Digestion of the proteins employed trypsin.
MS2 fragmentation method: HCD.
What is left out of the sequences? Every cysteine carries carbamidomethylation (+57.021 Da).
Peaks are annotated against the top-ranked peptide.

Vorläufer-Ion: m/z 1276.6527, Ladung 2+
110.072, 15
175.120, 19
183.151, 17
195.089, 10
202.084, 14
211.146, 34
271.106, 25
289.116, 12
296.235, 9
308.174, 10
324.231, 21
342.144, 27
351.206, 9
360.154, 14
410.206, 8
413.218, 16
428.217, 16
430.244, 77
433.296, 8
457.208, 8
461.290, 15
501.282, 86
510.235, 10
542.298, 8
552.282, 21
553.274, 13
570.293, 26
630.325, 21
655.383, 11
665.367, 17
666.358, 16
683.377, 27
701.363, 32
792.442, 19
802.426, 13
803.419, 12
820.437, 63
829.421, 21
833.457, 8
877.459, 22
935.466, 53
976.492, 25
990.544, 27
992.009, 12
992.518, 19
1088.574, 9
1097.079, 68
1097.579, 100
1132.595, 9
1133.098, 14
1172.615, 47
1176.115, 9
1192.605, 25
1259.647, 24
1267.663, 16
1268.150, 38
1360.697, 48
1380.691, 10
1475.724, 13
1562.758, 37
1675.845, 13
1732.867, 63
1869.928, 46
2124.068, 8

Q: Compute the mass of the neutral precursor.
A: 2551.291 Da, found by subtracting 1.00728 from the m/z and multiplying the difference by 2.

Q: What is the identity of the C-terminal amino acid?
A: Arginine, symbol R.

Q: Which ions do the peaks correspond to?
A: 175.120 y1; 430.244 y4; 501.282 y5; 630.325 y6; 701.363 y7; 829.421 y8; 976.492 y9; 1172.615 y11; 1259.647 y12; 1360.697 y13; 1475.724 y14; 1562.758 y15; 1675.845 y16; 1732.867 y17; 1869.928 y18; 935.466 y18++; 992.009 y19++; 1097.079 y21++; 1132.595 y22++; 1176.115 y23++; 202.084 b2; 289.116 b3; 360.154 b4; 457.208 b5; 570.293 b6; 683.377 b7; 820.437 b8; 877.459 b9; 990.544 b10; 1192.605 b12; 1380.691 b14; 413.218 y4-NH3; 271.106 b3-H2O; 342.144 b4-H2O; 552.282 b6-H2O; 665.367 b7-H2O; 802.426 b8-H2O; 542.298 a6; 655.383 a7; 792.442 a8; 183.151 PL-CO internal; 195.089 HG internal; 211.146 PL internal; 308.174 IHG internal; 324.231 PLI internal; 461.290 PLIH internal; 110.072 immonium H; 992.518 y19++ iso1; 1097.579 y21++ iso1; 1133.098 y22++ iso1

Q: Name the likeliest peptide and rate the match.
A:
  SNSAPLIHGLSDTSPVFQAEAPSAR (0.99)

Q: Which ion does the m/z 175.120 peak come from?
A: Ion y1 is the peak at m/z 175.120: the last residue (R), charge 1+.

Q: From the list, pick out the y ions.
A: y1, y4, y5, y6, y7, y8, y9, y11, y12, y13, y14, y15, y16, y17, y18, y19, y21, y22 and y23.